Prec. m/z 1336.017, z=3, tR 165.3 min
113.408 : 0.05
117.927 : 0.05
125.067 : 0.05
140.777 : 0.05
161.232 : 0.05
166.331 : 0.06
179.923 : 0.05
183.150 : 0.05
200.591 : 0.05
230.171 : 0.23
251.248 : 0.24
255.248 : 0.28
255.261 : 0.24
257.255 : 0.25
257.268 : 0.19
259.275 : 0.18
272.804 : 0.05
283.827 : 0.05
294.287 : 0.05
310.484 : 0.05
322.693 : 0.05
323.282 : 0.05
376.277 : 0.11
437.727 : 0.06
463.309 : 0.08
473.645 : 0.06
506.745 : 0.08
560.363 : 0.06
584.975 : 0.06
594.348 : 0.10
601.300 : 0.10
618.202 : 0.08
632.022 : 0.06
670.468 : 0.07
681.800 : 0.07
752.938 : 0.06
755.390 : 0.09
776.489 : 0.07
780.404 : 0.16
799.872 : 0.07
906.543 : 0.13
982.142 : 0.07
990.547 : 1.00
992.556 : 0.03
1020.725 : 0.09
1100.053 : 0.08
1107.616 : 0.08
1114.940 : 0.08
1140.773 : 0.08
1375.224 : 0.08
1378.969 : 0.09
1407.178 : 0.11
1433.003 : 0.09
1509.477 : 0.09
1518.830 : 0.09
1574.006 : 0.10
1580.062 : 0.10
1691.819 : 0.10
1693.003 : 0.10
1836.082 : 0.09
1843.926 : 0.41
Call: (tmt)-FK(tmt)GDNSYVGTSNDIQVVGDEDFGIPLGEMSK(tmt) [0.90]
Modified residues: a TMT 6/10/11-plex tag on the N-terminus, a TMT 6/10/11-plex tag on K2 and a TMT 6/10/11-plex tag on K31
Molecular formula: C168[13C]12H280N39[15N]3O58S
Cleavages seen: 8 of 30
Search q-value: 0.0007
Protein's organism: Mytilus galloprovincialis
Precursor neutral mass: 4005.029 Da
Order not fixed by the main ion series: F1-D4, N5-S6, Y7-D13, I14-I24, P25-L26, G27-E28
Explained peaks: 230.17 intact tag, 376.28 y1, 463.31 y2, 594.35 y3, 780.40 y5, 906.54 b4, 990.55 y7, 1107.62 b6, 1843.93 b13

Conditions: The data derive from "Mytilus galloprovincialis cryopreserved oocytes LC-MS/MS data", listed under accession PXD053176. Taxon: Mytilus galloprovincialis. The protease used was trypsin. Spectra were acquired on LTQ Orbitrap Elite.